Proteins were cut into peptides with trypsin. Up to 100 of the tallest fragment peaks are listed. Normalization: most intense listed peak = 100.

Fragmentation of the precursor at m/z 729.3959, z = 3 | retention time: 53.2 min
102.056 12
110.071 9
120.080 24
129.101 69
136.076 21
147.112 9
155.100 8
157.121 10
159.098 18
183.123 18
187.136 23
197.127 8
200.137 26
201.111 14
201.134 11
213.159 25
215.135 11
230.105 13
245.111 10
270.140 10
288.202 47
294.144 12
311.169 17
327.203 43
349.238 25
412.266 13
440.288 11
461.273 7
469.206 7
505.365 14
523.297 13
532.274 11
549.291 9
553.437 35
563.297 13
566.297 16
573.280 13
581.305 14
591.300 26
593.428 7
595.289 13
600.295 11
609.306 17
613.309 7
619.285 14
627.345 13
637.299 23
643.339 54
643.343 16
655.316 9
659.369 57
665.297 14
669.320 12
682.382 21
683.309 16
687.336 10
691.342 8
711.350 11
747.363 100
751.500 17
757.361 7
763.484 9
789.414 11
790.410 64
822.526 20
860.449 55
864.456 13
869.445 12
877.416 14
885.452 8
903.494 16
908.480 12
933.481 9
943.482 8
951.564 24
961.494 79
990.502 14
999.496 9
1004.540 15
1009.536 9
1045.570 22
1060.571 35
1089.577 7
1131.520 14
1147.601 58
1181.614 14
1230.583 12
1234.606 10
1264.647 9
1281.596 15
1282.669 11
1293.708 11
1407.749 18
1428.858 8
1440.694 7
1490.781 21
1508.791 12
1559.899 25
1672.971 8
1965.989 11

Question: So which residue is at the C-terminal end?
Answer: R = arginine.

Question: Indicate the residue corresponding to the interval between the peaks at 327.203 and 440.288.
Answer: The gap is 113.085, which matches leucine or isoleucine (L/I), residue mass 113.084.

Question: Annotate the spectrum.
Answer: 288.202 = y2 +LR; 532.274 = y4 +ED; 747.363 = y6 +SQ; 860.449 = y7 +L; 961.494 = y8 +T; 1060.571 = y9 +V; 1147.601 = y10 +S; 213.159 = b2 +VL; 327.203 = b3 +N; 440.288 = b4 +L; 943.482 = y8-H2O; 908.480 = b9-H2O; 102.056 = imm E

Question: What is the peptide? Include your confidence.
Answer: VLNLPTNSSISVTLSQEDLR (prob. 0.99)

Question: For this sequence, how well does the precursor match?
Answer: That is an error of +3.1 ppm, since the calculated m/z is 729.3936.

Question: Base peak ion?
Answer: m/z 747.363 is assigned as y6, that is, the last 6 residues (SQEDLR), charge 1+.

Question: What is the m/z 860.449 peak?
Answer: The peak at m/z 860.449 comes from y7, that is, the last 7 residues (LSQEDLR), charge 1+.

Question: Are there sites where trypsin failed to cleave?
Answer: Missed sites: 0.